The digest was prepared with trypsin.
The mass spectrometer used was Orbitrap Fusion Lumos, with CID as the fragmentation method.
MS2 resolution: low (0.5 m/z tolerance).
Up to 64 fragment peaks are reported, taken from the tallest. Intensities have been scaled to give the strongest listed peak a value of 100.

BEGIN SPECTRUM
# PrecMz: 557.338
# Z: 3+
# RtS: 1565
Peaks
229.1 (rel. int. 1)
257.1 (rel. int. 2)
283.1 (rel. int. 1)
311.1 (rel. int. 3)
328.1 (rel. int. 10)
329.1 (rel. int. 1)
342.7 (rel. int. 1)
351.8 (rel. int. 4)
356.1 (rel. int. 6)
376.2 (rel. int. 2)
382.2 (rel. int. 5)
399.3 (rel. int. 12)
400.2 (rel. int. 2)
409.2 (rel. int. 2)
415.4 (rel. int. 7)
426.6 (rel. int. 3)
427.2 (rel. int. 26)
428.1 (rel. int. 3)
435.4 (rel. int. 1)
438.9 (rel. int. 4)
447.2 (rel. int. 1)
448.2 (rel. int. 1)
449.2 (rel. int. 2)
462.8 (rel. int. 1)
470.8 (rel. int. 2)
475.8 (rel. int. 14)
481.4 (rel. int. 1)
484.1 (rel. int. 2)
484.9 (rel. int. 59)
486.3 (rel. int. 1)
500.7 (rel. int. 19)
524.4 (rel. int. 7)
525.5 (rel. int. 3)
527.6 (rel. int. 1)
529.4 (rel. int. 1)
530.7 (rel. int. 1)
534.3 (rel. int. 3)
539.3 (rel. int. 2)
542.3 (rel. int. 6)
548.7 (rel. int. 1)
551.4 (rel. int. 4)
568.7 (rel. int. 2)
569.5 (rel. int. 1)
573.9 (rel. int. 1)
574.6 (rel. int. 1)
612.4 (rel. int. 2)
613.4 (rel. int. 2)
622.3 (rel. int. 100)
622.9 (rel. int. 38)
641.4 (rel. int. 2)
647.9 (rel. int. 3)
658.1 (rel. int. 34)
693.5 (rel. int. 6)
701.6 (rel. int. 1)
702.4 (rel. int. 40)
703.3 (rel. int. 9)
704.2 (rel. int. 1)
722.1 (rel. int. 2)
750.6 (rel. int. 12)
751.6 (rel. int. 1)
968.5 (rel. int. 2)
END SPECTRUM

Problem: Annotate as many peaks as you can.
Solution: 328.1 [a5]; 351.8 [y5++]; 356.1 [b5]; 376.2 [y1]; 409.2 [b6-H2O]; 427.2 [b6]; 428.1 [b6 M+1]; 475.8 [b9-H2O++ or y11-H2O+++]; 484.9 [b9++]; 500.7 [y12+++]; 534.3 [y3]; 551.4 [precursor-H2O+++]; 613.4 [y8-H2O++]; 622.3 [y8++]; 647.9 [b13++]; 658.1 [y9++]; 693.5 [y10++]; 702.4 [y5]; 703.3 [y5 M+1]; 722.1 [y11++]; 750.6 [y12++]

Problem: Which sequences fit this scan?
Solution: VAGGAAPSK(tmt)PASAK(tmt)
Confidence: 0.99
Lower-ranked matches: none found

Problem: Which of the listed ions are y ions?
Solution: y1, y3, y5, y8, y9, y10, y11 and y12.